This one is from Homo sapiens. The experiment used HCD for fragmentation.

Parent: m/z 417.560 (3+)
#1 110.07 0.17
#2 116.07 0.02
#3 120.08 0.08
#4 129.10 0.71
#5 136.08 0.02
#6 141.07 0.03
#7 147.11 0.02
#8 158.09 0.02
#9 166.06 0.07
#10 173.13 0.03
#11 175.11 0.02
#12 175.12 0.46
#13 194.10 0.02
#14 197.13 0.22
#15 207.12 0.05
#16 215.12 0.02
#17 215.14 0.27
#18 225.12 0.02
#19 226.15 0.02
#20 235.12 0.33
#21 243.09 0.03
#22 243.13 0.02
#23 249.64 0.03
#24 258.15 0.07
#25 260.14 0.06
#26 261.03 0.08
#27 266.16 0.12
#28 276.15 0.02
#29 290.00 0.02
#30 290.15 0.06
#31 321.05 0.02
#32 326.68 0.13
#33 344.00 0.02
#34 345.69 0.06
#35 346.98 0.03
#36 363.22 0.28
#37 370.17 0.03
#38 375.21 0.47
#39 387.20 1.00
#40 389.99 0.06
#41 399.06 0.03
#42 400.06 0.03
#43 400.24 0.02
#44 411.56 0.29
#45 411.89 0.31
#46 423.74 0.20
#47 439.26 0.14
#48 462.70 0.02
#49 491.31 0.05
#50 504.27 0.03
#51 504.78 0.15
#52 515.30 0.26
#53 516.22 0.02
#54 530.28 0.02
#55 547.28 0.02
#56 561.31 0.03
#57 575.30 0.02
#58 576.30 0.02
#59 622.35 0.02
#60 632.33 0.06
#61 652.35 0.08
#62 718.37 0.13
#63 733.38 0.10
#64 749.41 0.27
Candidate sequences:
- ELMKPHKPDR (confidence 90%)
From protein: Protein phosphatase 1E (PPM1E, Q8WY54)
Position in protein: 362-371
Taxon: Homo sapiens
Measured neutral mass: 1249.658 Da
Stretches of unproven order: none
Peak identities: 175.12 (y1) | 290.15 (y2) | 387.20 (y3) | 194.10 (y3++) | 515.30 (y4) | 258.15 (y4++) | 652.35 (y5) | 326.68 (y5++) | 749.41 (y6) | 375.21 (y6++) | 439.26 (y7++) | 504.78 (y8++) | 561.31 (y9++) | 243.13 (b2) | 158.09 (y1-NH3) | 370.17 (y3-NH3) | 249.64 (y4-NH3++) | 225.12 (b2-H2O) | 718.37 (b6-H2O) | 423.74 (b7-H2O++) | 215.14 (a2) | 411.56 (precursor-H2O+++) | 207.12 (PH-CO internal) | 226.15 (KP internal) | 235.12 (PH internal) | 260.14 (MK internal) | 266.16 (HK internal) | 363.22 (KPH internal) | 491.31 (KPHK internal) | 575.30 (PHKPD internal) | 110.07 (immonium H) | 411.89 (precursor-H2O+++ isotope)